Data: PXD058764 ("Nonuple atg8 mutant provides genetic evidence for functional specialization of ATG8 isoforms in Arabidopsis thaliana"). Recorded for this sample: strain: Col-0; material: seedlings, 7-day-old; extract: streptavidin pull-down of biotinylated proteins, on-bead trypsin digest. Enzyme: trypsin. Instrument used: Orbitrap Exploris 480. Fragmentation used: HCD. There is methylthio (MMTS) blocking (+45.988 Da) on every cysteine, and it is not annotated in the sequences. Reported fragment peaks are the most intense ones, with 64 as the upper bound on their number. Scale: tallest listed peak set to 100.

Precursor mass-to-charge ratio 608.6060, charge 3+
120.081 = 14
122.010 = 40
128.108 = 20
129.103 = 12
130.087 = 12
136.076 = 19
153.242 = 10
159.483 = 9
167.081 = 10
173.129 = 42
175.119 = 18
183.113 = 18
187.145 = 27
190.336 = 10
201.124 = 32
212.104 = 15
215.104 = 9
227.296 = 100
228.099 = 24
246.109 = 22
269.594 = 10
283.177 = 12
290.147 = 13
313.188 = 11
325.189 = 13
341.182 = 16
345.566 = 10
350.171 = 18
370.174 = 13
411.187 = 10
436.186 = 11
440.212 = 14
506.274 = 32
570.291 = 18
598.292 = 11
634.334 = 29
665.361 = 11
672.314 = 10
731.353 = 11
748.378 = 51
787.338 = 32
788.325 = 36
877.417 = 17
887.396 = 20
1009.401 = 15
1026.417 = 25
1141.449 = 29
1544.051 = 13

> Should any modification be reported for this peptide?
No reportable modification.

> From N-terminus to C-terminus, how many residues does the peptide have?
16 residues.

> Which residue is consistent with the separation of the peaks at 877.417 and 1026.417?
A gap of 149.000 fits cysteine (C) with methylthio (MMTS) blocking, residue mass 148.997.

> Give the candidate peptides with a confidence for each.
- VTTGPNLDCENQRPFS (0.99)

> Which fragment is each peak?
748.378 = y6 | 173.129 = a2 | 201.124 = b2 | 506.274 = y4 | 634.334 = y5 | 1141.449 = y9 | 1026.417 = y8 | 570.291 = b6 | 183.113 = b2-18 | 350.171 = y3 | 877.417 = y7 | 341.182 = b4-18 | 120.081 = F immonium | 370.174 = internal TGPN | 325.189 = internal PNL | 731.353 = y6-17 | 665.361 = b7-18

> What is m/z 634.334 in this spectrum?
m/z 634.334 = y5; the last 5 residues (QRPFS), charge 1+.

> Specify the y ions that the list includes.
y3, y4, y5, y6, y7, y8 and y9.

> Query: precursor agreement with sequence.
Theoretical m/z = 608.6065, thus error = -0.9 ppm.

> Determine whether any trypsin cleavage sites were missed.
None.